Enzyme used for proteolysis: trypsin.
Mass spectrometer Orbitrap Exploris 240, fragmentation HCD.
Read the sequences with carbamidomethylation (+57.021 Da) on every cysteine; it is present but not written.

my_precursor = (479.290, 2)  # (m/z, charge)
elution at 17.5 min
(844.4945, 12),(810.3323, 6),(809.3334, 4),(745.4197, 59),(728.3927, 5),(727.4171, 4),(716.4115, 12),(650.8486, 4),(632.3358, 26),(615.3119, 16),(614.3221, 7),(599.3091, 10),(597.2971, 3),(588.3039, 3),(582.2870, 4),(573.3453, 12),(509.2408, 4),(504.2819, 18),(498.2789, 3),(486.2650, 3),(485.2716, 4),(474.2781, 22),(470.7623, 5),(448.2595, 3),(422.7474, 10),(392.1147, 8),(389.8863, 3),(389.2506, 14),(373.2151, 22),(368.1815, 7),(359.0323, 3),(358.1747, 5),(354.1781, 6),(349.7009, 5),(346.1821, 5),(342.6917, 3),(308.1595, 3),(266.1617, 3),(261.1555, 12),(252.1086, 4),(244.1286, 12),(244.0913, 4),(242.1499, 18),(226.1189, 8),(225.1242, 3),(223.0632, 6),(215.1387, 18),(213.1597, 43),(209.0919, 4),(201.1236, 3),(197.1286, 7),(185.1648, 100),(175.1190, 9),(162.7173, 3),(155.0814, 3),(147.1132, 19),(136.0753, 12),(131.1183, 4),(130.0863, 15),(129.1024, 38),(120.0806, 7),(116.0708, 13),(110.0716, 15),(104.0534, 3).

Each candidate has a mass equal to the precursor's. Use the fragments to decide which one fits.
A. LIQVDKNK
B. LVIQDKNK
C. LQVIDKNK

B, namely LVIQDKNK.

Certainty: 99%
Explained peaks: 129.10 (y1-H2O) | 130.09 (y1-NH3) | 147.11 (y1) | 185.16 (a2) | 213.16 (b2) | 242.15 (internal-IQ) | 244.09 (internal-QD) | 244.13 (y2-NH3) | 261.16 (y2) | 308.16 (y5-NH3 2+) | 358.17 (internal-DKN) | 373.22 (y6 2+) | 389.25 (y3) | 422.75 (y7 2+) | 485.27 (internal-IQDK) | 486.27 (y4-H2O) | 504.28 (y4) | 614.32 (y5-H2O) | 615.31 (y5-NH3) | 632.34 (y5) | 728.39 (y6-NH3) | 745.42 (y6) | 844.49 (y7)